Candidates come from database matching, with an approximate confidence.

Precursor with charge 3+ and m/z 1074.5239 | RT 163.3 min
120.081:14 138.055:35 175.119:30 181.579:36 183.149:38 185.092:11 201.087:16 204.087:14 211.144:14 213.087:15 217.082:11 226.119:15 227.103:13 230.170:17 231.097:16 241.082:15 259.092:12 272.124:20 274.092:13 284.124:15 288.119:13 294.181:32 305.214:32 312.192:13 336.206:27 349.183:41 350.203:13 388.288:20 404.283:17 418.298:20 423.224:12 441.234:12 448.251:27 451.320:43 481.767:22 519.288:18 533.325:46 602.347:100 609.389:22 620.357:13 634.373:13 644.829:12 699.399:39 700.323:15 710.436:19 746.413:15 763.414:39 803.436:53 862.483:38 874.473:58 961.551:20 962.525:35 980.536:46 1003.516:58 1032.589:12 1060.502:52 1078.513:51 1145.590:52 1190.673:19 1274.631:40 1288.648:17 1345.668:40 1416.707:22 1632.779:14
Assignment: [+304.2071]-LDS[+79.9663]PPPSPITEASEAAEAAEAGNLAVSSR (confident)
Elemental formula: C127[13C]7H219N34[15N]2O53P
Calculated mass: 3220.5461 Da
Error: +1.2 ppm
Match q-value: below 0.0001
Protein: 182 kDa tankyrase-1-binding protein (TNKS1BP1, Q9C0C2)
Protein positions: 492-520
Protein's organism: Homo sapiens
Peak labels:
120.081 14 ?
138.055 35 ?
175.119 30 y1
181.579 36 ?
183.149 38 int PI-28
185.092 11 int PS
201.087 16 int EA
204.087 14 ?
211.144 14 int PI
213.087 15 int TE-18
217.082 11 int SE
226.119 15 ?
227.103 13 ?
230.170 17 ?
231.097 16 int TE
241.082 15 ?
259.092 12 ?
272.124 20 int EAA
274.092 13 ?
284.124 15 ?
288.119 13 int EAS
294.181 32 int PIT-18
305.214 32 intact tag
312.192 13 int PIT
336.206 27 ?
349.183 41 y3
350.203 13 ?
388.288 20 ?
404.283 17 ?
418.298 20 b1
423.224 12 ?
441.234 12 int PITE
448.251 27 y4
451.320 43 ?
481.767 22 ?
519.288 18 y5
533.325 46 b2
602.347 100 b3-98
609.389 22 ?
620.357 13 ?
634.373 13 ?
644.829 12 ?
699.399 39 b4-98
700.323 15 b3
710.436 19 ?
746.413 15 y7
763.414 39 ?
803.436 53 y8
862.483 38 ?
874.473 58 y9
961.551 20 ?
962.525 35 ?
980.536 46 b7-98
1003.516 58 y10
1032.589 12 ?
1060.502 52 b7-18
1078.513 51 b7
1145.590 52 y12
1190.673 19 b9-98
1274.631 40 y13
1288.648 17 b9
1345.668 40 y14
1416.707 22 y15
1632.779 14 y17

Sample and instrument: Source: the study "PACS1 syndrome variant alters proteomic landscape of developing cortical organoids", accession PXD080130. Sample species: Homo sapiens. Sample details: material: cortical organoids. Proteolysis: trypsin. These are HCD spectra acquired on Orbitrap Fusion Lumos.